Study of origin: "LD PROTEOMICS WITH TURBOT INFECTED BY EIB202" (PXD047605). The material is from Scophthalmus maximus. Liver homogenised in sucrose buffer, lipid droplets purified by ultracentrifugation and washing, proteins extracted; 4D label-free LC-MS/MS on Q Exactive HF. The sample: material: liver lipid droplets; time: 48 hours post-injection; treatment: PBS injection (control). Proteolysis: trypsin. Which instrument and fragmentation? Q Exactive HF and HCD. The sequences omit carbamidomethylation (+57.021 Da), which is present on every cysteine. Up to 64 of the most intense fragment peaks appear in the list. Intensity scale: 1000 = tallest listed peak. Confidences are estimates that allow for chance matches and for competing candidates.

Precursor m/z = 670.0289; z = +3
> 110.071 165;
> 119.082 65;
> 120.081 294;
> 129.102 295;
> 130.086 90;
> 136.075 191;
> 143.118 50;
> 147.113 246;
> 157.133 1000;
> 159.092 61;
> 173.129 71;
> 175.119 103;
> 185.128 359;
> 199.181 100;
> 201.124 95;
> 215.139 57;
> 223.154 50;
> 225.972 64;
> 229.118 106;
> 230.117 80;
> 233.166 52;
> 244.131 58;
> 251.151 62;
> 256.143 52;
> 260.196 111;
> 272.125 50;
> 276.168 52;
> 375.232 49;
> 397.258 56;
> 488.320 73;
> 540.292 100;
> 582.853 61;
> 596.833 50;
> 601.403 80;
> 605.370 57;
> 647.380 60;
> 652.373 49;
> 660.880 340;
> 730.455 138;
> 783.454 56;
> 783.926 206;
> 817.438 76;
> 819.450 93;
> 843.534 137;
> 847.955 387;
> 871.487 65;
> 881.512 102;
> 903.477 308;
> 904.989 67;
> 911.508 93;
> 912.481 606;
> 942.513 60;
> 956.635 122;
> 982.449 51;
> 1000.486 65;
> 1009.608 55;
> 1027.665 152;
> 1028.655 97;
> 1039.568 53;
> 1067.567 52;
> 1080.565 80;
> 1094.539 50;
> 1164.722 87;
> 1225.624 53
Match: AIEGAGTDEHALIEILVTR (confidence 99%)
Modified residues: none
Chemical formula: C87H146N24O30
Monoisotopic mass: 2007.0637 Da
Precursor error: +0.6 ppm
Stretches of unproven order: A1-I2, G6-D8, A11-L12
What each peak is: 175.119 (y1), 276.168 (y2), 375.232 (y3), 488.320 (y4), 601.403 (y5), 730.455 (y6), 843.534 (y7), 1027.665 (y9), 1164.722 (y10), 582.853 (y10(2+)), 647.380 (y11(2+)), 783.926 (y14(2+)), 819.450 (y15(2+)), 847.955 (y16(2+)), 912.481 (y17(2+)), 185.128 (b2), 817.438 (b16(2+)), 903.477 (y17-H2O(2+)), 157.133 (a2), 173.129 (VT-CO internal), 201.124 (VT internal), 110.071 (Imm-H)